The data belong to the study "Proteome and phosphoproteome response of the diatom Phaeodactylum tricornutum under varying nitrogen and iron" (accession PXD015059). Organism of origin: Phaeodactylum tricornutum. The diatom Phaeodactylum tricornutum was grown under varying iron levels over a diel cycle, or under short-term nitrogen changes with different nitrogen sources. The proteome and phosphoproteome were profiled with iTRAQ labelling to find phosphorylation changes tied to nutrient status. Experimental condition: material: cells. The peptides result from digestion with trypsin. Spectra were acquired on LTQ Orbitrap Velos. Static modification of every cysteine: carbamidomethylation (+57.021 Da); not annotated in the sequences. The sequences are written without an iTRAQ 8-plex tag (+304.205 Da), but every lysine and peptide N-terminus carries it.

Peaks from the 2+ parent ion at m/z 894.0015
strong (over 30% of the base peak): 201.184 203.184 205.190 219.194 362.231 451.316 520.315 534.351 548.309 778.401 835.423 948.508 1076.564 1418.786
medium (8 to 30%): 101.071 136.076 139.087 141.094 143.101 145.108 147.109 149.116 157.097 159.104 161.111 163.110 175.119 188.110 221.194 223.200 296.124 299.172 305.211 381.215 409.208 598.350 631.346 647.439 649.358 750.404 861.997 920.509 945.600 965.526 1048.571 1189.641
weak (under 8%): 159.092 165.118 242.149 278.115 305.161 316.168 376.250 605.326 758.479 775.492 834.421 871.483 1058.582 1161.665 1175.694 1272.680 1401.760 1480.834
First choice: GWTEGLQLM(+15.99)K (99%)
PTMs: oxidation on M9; Molecular formula: C66[13C]14H131N19[15N]2O22S; Calculated monoisotopic mass: 1785.9909 Da; Intensity explained: 50%; Bond coverage: 9 of 9; Protein match: peptidylprolyl isomerase (PTTT1_LOCUS11318, A0A8J9S2L4); Protein positions: 63-72; Residues whose order the peaks leave open: none
Fragment assignments: 101.071: immonium Q | 159.092: immonium W | 299.172: internal-GLQ | 305.211: whole tag | 362.231: b1 | 451.316: y1 | 520.315: a2 | 534.351: y2-CH4SO | 548.309: b2 | 598.350: y2 | 631.346: b3-H2O | 647.439: y3-CH4SO | 649.358: b3 | 750.404: a4 | 775.492: y4-CH4SO | 778.401: b4 | 835.423: b5 | 861.997: precursor-CH4SO++ | 920.509: a6 | 945.600: y6-CH4SO | 948.508: b6 | 1048.571: a7 | 1076.564: b7 | 1175.694: y8-CH4SO | 1189.641: b8 | 1272.680: b9-CH4SO